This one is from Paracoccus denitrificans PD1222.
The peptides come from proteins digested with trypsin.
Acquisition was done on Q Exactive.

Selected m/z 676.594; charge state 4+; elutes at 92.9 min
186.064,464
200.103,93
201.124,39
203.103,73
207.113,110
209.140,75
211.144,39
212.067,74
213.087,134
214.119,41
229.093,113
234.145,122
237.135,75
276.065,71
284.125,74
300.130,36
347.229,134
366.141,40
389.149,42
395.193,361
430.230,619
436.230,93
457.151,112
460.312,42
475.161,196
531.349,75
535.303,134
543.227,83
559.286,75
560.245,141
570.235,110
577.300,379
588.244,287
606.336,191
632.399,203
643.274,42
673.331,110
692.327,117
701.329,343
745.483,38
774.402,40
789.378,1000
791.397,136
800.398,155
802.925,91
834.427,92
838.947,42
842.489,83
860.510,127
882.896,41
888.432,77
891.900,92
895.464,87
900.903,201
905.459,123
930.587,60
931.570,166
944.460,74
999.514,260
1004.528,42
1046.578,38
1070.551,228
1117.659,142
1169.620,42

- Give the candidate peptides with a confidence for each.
  AGAC[Carbamidomethyl]DILVNNAGIQHVAPIPDFPGEK
Probability: 0.99

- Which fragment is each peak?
  200.103 b3, 209.140 int(HV-CO), 211.144 int(PI), 213.087 int(PD), 214.119 int(VN), 229.093 int(NN), 237.135 int(HV), 276.065 int(C[Carbamidomethyl]D), 284.125 int(PGE), 300.130 int(NNA), 389.149 int(C[Carbamidomethyl]DI), 395.193 y7(2+), 430.230 y4, 436.230 y12(3+), 457.151 b5-H2O, 475.161 b5, 559.286 y5-H2O, 570.235 b6-H2O, 577.300 y5, 588.244 b6, 643.274 int(PDFPGE), 673.331 a7, 692.327 y6, 701.329 b7, 789.378 y7, 800.398 b8, 802.925 y15(2+), 895.464 y17(2+), 999.514 y9, 1070.551 y10, 1169.620 y11

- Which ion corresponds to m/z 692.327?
  At m/z 692.327: y6, corresponding to the last 6 residues (DFPGEK), charge 1+.

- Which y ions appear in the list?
  y4, y5, y6, y7, y9, y10, y11, y12, y15 and y17.